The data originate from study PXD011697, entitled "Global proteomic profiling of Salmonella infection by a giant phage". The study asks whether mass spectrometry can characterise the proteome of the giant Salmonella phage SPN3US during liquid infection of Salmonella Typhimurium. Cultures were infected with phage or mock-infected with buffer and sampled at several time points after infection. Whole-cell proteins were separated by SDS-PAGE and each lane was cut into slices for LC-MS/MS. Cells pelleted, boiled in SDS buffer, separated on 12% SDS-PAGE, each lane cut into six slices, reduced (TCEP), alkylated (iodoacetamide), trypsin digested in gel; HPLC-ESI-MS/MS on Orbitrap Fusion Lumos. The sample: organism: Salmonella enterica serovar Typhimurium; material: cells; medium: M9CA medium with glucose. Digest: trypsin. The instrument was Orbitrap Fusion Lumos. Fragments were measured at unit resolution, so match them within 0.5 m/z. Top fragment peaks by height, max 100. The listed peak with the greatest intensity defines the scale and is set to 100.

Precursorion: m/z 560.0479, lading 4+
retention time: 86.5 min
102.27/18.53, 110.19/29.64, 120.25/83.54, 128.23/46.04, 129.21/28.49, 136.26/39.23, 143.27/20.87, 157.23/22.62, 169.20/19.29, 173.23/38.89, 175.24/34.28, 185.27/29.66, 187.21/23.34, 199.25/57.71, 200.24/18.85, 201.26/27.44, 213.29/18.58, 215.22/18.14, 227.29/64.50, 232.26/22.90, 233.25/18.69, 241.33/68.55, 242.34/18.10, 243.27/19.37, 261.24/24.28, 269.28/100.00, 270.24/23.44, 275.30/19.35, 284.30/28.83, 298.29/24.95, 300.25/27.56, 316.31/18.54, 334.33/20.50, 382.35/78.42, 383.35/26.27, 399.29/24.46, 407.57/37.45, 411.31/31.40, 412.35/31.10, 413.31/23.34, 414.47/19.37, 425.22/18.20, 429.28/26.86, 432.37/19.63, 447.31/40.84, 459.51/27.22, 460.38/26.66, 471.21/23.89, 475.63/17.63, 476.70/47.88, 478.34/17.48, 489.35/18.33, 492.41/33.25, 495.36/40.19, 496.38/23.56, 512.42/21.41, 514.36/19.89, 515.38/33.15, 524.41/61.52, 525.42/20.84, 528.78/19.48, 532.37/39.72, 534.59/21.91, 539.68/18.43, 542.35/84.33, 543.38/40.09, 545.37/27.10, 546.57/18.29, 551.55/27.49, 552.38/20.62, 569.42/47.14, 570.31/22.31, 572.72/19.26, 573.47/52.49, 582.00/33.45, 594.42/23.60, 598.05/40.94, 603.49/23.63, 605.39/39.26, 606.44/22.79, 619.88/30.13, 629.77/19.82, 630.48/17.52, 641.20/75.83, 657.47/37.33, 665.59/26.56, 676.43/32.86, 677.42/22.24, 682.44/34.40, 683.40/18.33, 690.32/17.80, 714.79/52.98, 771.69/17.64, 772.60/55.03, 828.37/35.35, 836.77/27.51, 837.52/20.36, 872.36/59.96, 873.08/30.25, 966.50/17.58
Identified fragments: {"b2": 269.28, "imm. F": 120.25, "b3": 382.35, "y11++": 641.20, "a2": 241.33, "y15++": 872.36, "y12++": 714.79, "b4": 495.36, "y5": 605.39, "y1": 175.24, "y15+++": 582.00, "y4": 492.41, "y6": 676.43, "imm. H": 110.19, "y14++": 836.77, "b3 13C": 383.35, "y2": 232.26, "y2-NH3": 215.22}
Sequence: (+26)-IELLAEDFSDKHHALFLGR (fairly high, 85%); else anything else (very low, 15%)
PTMs: an acetaldehyde adduct on the N-terminus
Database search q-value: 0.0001
Neutral mass: 2236.162 Da
Order taken from the database: I1-E2, E6-D7, S9-H13, F16-L17